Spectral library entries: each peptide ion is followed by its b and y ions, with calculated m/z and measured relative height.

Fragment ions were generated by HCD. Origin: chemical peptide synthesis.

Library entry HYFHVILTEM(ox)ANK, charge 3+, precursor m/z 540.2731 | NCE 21
(147.113,5.1%) y1
(261.156,3.0%) y2
(293.132,26.3%) b4(2+)
(301.130,3.0%) b2
(342.666,92.9%) b5(2+)
(355.163,3.0%) y6(2+)
(399.208,100.0%) b6(2+)
(411.705,7.1%) y7(2+)
(455.750,44.4%) b7(2+)
(468.247,11.1%) y8(2+)
(479.228,6.1%) y4
(506.274,9.1%) b8(2+)
(517.781,6.1%) y9(2+)
(570.795,3.0%) b9(2+)
(585.257,46.5%) b4
(608.271,15.1%) y5
(644.313,3.0%) b10(2+)
(659.845,3.0%) y11(2+)
(679.832,6.1%) b11(2+)
(684.325,28.3%) b5
(709.319,59.6%) y6
(736.853,7.1%) b12(2+)
(741.376,11.1%) y12(2+)
(797.409,11.1%) b6
(822.403,91.9%) y7
(910.493,3.0%) b7
(935.487,43.4%) y8
(1034.555,2.0%) y9

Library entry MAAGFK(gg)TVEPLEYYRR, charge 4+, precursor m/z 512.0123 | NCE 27
(175.119,3.0%) y1
(203.085,24.0%) b2
(274.122,5.0%) b3
(329.177,3.0%) y4(2+)
(331.143,2.0%) b4
(332.847,5.0%) y7(3+)
(360.679,2.0%) b6(2+)
(393.698,2.0%) y5(2+)
(478.212,5.0%) b5
(494.283,1.0%) y3
(498.767,75.0%) y7(2+)
(523.279,11.0%) y11(3+)
(563.288,54.0%) y8(2+)
(572.302,23.0%) y12(3+)
(591.309,27.0%) y13(3+)
(612.822,51.0%) y9(2+)
(614.988,47.0%) y14(3+)
(630.326,1.0%) b11(2+)
(638.667,32.0%) y15(3+)
(657.347,3.0%) y4
(663.346,100.0%) y10(2+)
(720.350,2.0%) b6
(784.415,20.0%) y11(2+)
(821.397,2.0%) b7
(857.949,3.0%) y12(2+)
(886.460,10.0%) y13(2+)

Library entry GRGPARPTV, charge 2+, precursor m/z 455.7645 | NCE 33
(118.086,5.9%) y1
(214.130,23.5%) b2
(219.134,8.8%) y2
(271.151,5.9%) b3
(298.175,52.9%) b6(2+)
(316.187,26.5%) y3
(320.692,8.8%) y6(2+)
(349.203,5.9%) y7(2+)
(397.225,11.8%) b8(2+)
(439.241,14.7%) b5
(472.288,5.9%) y4
(543.325,8.8%) y5
(595.342,5.9%) b6
(640.378,23.5%) y6
(697.399,100.0%) y7

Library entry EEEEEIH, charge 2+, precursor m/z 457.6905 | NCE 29
(156.077,100.0%) y1
(259.092,24.0%) b2
(269.161,41.0%) y2
(388.135,10.0%) b3
(398.203,29.0%) y3
(527.246,36.0%) y4
(656.289,43.0%) y5
(785.331,6.0%) y6

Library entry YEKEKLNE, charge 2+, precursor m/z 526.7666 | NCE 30
(148.060,13.0%) y1
(262.103,20.0%) y2
(293.113,55.0%) b2
(375.187,8.0%) y3
(380.714,33.0%) y6(2+)
(445.235,30.0%) y7(2+)
(453.240,22.0%) b7(2+)
(503.282,12.0%) y4
(632.325,31.0%) y5
(760.420,100.0%) y6
(791.430,24.0%) b6
(889.463,21.0%) y7

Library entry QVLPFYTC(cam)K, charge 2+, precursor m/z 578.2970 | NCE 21
(147.113,1.0%) y1
(228.134,29.0%) b2
(307.143,2.0%) y2
(341.218,23.0%) b3
(408.191,100.0%) y3
(464.733,15.0%) y7(2+)
(571.254,9.0%) y4
(718.323,7.0%) y5
(815.376,89.0%) y6
(928.460,37.0%) y7
(1027.528,2.0%) y8

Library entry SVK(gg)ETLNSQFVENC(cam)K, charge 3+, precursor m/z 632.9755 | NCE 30
(147.113,15.0%) y1
(187.108,33.0%) b2
(307.143,21.0%) y2
(325.152,5.0%) y5(2+)
(398.687,4.0%) y6(2+)
(421.186,36.0%) y3
(429.246,21.0%) b3
(443.735,3.0%) b7(2+)
(462.716,3.0%) y7(2+)
(487.251,10.0%) b8(2+)
(550.229,69.0%) y4
(558.288,9.0%) b4
(649.297,78.0%) y5
(659.336,8.0%) b5
(772.420,17.0%) b6
(796.366,100.0%) y6
(855.909,24.0%) y13(2+)
(886.463,8.0%) b7
(924.424,12.0%) y7
(973.495,4.0%) b8
(1011.456,15.0%) y8
(1101.553,6.0%) b9
(1125.499,8.0%) y9
(1339.631,3.0%) y11

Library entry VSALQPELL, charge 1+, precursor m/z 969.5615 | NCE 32
(132.102,3.0%) y1
(187.108,4.0%) b2
(245.186,14.0%) y2
(258.145,26.0%) b3
(371.229,26.0%) b4
(374.229,4.0%) y3
(471.281,100.0%) y4
(499.287,20.0%) b5
(599.340,5.0%) y5
(725.383,4.0%) b7
(838.467,6.0%) b8

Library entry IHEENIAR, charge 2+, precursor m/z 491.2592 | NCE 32
(175.119,7.0%) y1
(246.156,1.0%) y2
(251.150,24.0%) b2
(359.240,1.0%) y3
(380.193,5.0%) b3
(434.717,100.0%) y7(2+)
(473.283,6.0%) y4
(602.326,22.0%) y5
(623.278,2.0%) b5
(731.368,78.0%) y6
(868.427,7.0%) y7

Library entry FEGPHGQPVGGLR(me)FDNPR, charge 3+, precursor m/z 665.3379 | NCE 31
(175.119,5.6%) y1
(272.172,5.6%) y2
(277.118,4.5%) b2
(334.140,3.4%) b3
(386.215,23.6%) y3
(568.251,10.1%) b5
(621.341,53.9%) y11(2+)
(625.273,3.4%) b6
(648.310,5.6%) y5
(685.370,19.1%) y12(2+)
(713.881,100.0%) y13(2+)
(753.331,14.6%) b7
(782.411,32.6%) y14(2+)
(804.900,15.7%) b15(2+)
(830.937,10.1%) y15(2+)
(859.448,27.0%) y16(2+)
(861.921,7.9%) b16(2+)
(923.969,4.5%) y17(2+)

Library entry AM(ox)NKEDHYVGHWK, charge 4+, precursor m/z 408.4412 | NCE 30
(147.113,69.0%) y1
(219.080,18.0%) b2
(235.629,26.0%) y3(2+)
(309.493,50.0%) y7(3+)
(313.674,6.0%) y5(2+)
(333.192,100.0%) y2
(347.835,8.0%) y8(3+)
(395.206,29.0%) y6(2+)
(421.677,25.0%) b7(2+)
(463.735,33.0%) y7(2+)
(470.251,27.0%) y3
(471.562,34.0%) y11(3+)
(520.573,29.0%) y12(3+)
(521.249,32.0%) y8(2+)
(527.273,100.0%) y4
(585.770,26.0%) y9(2+)
(626.341,74.0%) y5
(649.817,25.0%) y10(2+)
(705.287,7.0%) b6
(789.404,52.0%) y6